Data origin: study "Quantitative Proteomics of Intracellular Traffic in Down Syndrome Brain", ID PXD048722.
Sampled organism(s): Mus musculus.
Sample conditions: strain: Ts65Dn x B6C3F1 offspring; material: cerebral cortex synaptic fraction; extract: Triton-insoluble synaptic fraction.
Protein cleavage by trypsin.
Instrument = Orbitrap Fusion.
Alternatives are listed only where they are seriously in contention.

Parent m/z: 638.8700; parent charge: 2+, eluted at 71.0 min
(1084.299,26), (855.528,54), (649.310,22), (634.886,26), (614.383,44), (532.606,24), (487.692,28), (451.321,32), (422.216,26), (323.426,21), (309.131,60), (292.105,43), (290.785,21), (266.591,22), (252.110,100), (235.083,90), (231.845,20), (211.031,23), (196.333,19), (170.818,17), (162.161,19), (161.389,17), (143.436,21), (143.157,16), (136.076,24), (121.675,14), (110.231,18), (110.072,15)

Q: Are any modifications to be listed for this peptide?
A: Yes, it carries a TMTpro tag on K9.

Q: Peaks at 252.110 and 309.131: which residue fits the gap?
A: That is a gap of 57.021, so it matches glycine (G) (residue mass 57.021).

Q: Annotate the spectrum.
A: y1 451.321; y2 614.383; y5 855.528; b2 252.110; b3 309.131; b4 422.216; b2-NH3 235.083; b3-NH3 292.105; H immonium 110.072; Y immonium 136.076

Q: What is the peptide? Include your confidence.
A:
1. NHGIAGLYK(+304.21), 0.99

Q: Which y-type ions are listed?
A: y1, y2 and y5.

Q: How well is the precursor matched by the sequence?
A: Compared with the calculated m/z (638.8703), the error amounts to -0.4 ppm.

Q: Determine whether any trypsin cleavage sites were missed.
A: Missed cleavages: none.

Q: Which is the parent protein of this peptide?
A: Mitochondrial glutamate carrier 1 (Slc25a22, Q9D6M3), residues 180 to 188.